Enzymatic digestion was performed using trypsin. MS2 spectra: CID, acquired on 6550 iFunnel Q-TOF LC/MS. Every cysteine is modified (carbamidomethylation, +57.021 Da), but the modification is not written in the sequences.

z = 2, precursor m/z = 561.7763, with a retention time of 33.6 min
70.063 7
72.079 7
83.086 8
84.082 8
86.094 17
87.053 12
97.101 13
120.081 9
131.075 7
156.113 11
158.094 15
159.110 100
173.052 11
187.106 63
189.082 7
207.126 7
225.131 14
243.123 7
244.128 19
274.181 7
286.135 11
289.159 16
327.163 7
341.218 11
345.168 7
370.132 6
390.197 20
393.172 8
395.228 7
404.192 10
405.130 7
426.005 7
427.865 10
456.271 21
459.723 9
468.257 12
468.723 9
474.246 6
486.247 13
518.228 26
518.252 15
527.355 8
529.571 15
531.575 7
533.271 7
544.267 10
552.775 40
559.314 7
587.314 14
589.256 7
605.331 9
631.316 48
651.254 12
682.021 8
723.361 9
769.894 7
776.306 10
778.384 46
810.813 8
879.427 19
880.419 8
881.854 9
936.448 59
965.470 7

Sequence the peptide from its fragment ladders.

A neutral mass of 1121.538 Da follows from the precursor at m/z 561.7763 with charge 2+.

The y ions, taken from the C-terminus, build up from water plus a proton (19.018):
y2 289.159: +270.141 = a gap (could be N + R, in either order)
y3 404.192: +115.033 = D
y4 518.228: +114.036 = N
y5 631.316: +113.088 = L/I
y6 778.384: +147.068 = F
y7 879.427: +101.043 = T
y8 936.448: +57.021 = G
MH+ minus the last y ion: 186.10 = a gap (could be W, or S + V, in either order)

The b ladder begins at 1.007 (a proton) and is read from the N-terminus:
b ion 187.106: +186.099 = a gap (could be W, or S + V, in either order)
b ion 244.128: +57.022 = G
b ion 605.331: +361.203 = an open gap

These singly charged ions give only part of the sequence: <gap 186.099>GTFLND<gap 270.141>. Mass does not tell L from I, so L stands for either.

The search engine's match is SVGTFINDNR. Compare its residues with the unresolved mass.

SV accounts for the 186.099 gap (calc. 186.100).
NR accounts for the 270.141 gap (calc. 270.144).
Peptide mass: 1121.547 Da (calculated).

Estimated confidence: fairly confident, 90%
Identified fragments: y2 at 289.159 | y3 at 404.192 | y4 at 518.228 | y5 at 631.316 | y6 at 778.384 | y7 at 879.427 | y8 at 936.448 | y8^2+ at 468.723 | y9^2+ at 518.252 | b2 at 187.106 | b3 at 244.128 | b6 at 605.331 | y1-NH3 at 158.094 | y8-H2O^2+ at 459.723 | b4-H2O at 327.163 | b6-H2O at 587.314 | a2 at 159.110 | precursor-H2O^2+ at 552.775 | imm V at 72.079 | imm L/I at 86.094 | imm F at 120.081